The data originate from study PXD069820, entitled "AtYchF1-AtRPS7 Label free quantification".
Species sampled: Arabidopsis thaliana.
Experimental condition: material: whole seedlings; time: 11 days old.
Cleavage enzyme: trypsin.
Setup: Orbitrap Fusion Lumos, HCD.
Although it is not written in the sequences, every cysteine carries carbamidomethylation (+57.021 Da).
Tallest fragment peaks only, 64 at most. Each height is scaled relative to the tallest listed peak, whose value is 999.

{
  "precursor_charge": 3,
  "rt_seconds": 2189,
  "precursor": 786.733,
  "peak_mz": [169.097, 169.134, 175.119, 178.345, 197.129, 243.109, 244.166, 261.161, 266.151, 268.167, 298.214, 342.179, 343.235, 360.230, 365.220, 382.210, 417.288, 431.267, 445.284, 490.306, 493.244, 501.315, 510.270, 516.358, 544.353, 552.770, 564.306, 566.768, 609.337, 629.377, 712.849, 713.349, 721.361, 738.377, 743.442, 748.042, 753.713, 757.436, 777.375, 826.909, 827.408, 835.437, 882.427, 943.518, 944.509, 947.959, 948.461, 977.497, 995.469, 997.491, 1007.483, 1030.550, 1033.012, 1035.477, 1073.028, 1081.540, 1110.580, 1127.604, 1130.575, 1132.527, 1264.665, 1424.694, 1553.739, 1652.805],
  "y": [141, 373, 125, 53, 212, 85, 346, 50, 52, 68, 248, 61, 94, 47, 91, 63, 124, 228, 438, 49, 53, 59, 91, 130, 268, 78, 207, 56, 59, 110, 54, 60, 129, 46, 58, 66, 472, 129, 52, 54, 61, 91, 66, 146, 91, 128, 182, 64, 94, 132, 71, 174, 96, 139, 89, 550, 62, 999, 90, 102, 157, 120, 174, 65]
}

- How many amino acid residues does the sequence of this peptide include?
  Length: 20 residues.

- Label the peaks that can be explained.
    175.119 y1 +R
  501.315 y4 +NVL
  629.377 y5 +Q
  757.436 y6 +Q
  943.518 y7 +W
  1030.550 y8 +S
  1127.604 y9 +P
  564.306 y9^2
  1264.665 y10 +H
  1424.694 y11 +C
  712.849 y11^2
  1553.739 y12 +E
  777.375 y12^2
  1652.805 y13 +V
  826.909 y13^2
  947.959 y15^2 +NQ
  997.491 y16^2 +V
  1033.012 y17^2 +A
  1081.540 y18^2 +P
  721.361 y18^3
  753.713 y19^3 +P
  197.129 b2 +VP
  365.220 b4 +PA
  1110.580 y9-17
  882.427 y14-17^2
  1073.028 y18-17^2
  169.134 a2
  169.097 int(PA)
  243.109 int(NQ)
  266.151 int(PPA)
  268.167 int(PAV)
  342.179 int(VNQ)
  382.210 int(PAVN)
  510.270 int(PAVNQ)
  609.337 int(PAVNQV)
  713.349 y11^2+i
  827.408 y13^2+i
  948.461 y15^2+i

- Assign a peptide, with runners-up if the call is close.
  * VPPAVNQVECHPSWQQNVLR	99%